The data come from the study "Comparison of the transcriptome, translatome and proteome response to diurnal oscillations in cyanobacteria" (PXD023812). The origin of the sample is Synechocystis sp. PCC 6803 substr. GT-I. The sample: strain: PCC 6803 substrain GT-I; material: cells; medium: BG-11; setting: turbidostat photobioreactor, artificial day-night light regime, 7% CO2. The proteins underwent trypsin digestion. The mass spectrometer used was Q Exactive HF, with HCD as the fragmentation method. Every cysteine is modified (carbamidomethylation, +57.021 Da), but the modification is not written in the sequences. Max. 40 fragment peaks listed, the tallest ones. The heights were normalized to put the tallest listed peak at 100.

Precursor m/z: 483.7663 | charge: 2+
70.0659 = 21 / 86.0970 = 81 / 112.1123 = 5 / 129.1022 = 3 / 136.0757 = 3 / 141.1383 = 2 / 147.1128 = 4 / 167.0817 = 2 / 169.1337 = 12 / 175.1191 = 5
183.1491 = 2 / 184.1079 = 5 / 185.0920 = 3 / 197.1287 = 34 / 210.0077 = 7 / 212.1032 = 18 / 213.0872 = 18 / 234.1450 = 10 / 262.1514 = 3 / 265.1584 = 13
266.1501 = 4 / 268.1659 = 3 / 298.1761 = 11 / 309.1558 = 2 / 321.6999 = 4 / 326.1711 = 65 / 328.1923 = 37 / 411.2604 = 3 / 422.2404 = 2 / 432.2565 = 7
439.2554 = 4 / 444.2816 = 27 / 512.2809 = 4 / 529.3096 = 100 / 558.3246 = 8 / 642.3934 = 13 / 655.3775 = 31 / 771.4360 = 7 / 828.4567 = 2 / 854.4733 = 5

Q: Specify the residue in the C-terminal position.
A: The residue is lysine (K).

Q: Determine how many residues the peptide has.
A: 9 residues long.

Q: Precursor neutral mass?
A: 965.518 Da, found by subtracting 1.00728 from the m/z and multiplying the difference by 2.

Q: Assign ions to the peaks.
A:
  147.1128 y1
  234.1450 y2
  444.2816 y4
  558.3246 y5
  655.3775 y6
  328.1923 y6++
  129.1022 y1-H2O
  298.1761 int SLP
  309.1558 int PNP
  422.2404 int LPNP
  70.0659 immonium P
  86.0970 immonium L/I

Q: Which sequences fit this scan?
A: [-17.0265]-QSLPNPLSK
Match confidence: 99%

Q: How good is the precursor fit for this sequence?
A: That is an error of -0.2 ppm, since the calculated m/z is 483.7664.